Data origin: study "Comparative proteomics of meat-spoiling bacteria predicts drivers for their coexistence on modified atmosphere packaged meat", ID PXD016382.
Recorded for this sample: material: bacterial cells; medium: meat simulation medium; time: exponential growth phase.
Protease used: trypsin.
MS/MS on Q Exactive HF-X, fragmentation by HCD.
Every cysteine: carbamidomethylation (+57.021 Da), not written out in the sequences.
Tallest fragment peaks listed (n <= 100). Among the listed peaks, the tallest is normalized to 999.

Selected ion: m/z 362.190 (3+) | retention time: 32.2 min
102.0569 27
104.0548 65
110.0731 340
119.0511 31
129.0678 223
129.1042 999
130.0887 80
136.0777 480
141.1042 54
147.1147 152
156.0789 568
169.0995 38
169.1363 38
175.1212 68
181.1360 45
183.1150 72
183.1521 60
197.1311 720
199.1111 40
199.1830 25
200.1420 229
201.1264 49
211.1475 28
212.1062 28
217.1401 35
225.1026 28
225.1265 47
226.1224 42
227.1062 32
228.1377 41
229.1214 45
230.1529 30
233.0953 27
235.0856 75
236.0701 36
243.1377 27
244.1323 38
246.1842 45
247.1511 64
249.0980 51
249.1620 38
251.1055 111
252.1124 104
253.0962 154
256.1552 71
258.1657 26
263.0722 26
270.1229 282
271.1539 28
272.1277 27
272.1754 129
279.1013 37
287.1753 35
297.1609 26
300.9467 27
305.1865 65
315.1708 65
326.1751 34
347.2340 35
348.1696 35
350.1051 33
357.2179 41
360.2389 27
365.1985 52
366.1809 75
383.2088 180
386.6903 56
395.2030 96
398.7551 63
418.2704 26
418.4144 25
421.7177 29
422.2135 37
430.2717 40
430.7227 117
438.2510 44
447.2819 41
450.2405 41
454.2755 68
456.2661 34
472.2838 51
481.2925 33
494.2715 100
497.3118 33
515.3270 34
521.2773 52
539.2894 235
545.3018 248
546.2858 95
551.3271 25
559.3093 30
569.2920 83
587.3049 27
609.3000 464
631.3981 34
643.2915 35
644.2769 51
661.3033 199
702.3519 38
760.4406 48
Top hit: (pyro)-EIAKDYLNH
Probability correct: 70%
Other contenders: something unlisted (30%)
Neutral mass: 1083.548 Da
Assignments:
102.0569,E immonium
110.0731,H immonium
136.0777,Y immonium
156.0789,y1
197.1311,a2
225.1265,b2
252.1124,y2-H2O
253.0962,y2-NH3
270.1229,y2
315.1708,internal AKD
365.1985,y3-H2O
366.1809,y3-NH3
383.2088,y3
386.6903,y6-NH3^2
395.2030,y6^2
421.7177,y7-H2O^2
422.2135,y7-NH3^2
430.7227,y7^2
521.2773,b5-H2O
539.2894,b5
643.2915,y5-H2O
644.2769,y5-NH3
661.3033,y5
702.3519,b6